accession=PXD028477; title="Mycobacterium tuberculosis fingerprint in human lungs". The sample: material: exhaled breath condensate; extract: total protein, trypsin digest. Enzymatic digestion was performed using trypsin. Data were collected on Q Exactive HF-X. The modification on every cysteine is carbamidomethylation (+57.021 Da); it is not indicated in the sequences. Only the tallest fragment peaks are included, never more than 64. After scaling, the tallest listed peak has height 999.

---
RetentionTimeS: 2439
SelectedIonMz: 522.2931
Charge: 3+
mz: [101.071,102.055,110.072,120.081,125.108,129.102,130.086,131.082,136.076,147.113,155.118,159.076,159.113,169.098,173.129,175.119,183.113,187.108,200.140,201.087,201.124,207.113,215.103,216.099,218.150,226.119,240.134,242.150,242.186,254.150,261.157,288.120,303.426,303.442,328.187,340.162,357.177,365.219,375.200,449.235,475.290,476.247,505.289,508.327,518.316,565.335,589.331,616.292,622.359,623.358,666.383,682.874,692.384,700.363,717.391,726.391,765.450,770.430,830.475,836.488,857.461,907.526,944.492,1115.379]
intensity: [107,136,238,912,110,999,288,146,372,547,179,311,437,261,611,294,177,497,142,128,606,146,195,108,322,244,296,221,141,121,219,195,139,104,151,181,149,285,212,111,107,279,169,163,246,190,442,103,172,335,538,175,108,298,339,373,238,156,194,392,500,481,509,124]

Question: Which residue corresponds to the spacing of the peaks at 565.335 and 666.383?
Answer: Gap 101.048: threonine (T), residue mass 101.048.

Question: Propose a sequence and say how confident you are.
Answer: LSAEEKAAVTSLFAK
ID confidence: 99%

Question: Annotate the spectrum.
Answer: 129.102 = y1-H2O, 120.081 = Imm-F, 173.129 = a2, 201.124 = b2, 147.113 = y1, 666.383 = y6, 907.526 = y9, 836.488 = y8, 726.391 = y14++, 717.391 = y14-H2O++, 218.150 = y2, 130.086 = y1-NH3, 365.219 = y3, 518.316 = y10++, 765.450 = y7, 242.150 = int. AAV, 288.120 = int. SAE, 565.335 = y5, 183.113 = y3++, 682.874 = y13++, 200.140 = y2-H2O, 102.055 = Imm-E, 254.150 = b3-H2O

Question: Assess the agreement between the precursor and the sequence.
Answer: Theory gives m/z 522.2909; the error is then +4.2 ppm.

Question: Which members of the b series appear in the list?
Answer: b2.

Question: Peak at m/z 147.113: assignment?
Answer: m/z 147.113 = y1; the last residue (K), charge 1+.

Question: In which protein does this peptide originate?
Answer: Hemoglobin fetal subunit beta (P02081, Bos taurus), residues 2 to 16.